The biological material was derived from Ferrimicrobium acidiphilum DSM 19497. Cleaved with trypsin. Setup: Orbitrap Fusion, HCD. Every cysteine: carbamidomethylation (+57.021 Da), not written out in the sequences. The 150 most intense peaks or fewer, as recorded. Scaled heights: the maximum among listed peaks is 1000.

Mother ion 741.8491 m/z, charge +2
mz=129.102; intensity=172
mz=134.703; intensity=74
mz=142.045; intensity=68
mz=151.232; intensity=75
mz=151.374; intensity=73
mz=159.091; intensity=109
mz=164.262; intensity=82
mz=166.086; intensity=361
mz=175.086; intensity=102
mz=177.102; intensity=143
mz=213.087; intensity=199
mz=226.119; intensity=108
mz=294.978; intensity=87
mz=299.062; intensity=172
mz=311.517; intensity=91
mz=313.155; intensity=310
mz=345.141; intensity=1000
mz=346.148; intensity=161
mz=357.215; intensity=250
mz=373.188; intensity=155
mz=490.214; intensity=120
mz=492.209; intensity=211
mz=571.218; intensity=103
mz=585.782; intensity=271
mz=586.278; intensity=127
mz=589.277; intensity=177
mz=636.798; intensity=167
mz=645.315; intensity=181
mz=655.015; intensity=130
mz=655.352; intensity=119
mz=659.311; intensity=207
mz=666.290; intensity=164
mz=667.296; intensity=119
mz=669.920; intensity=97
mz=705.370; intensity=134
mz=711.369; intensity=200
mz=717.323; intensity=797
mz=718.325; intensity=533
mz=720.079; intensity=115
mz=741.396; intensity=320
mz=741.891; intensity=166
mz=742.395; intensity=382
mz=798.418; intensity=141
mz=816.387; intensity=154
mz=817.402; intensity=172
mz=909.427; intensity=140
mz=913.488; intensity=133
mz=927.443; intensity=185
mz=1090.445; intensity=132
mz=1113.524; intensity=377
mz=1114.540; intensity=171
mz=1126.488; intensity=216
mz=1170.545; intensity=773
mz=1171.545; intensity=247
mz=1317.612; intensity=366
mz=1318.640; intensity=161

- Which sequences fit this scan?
  VKEPQESEWGFF - very high, 99%

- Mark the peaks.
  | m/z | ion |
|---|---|
| 159.091 | imm. W |
| 166.086 | y1 |
| 313.155 | y2 |
| 345.141 | internal QES |
| 346.148 | internal QES M+1 |
| 357.215 | b3 |
| 585.782 | b10++ |
| 586.278 | b10++ M+1 |
| 659.311 | b11++ |
| 711.369 | b6 |
| 909.427 | b8-H2O |
| 927.443 | b8 |
| 1113.524 | b9 |
| 1126.488 | y9 |
| 1170.545 | b10 |
| 1171.545 | b10 M+1 |
| 1317.612 | b11 |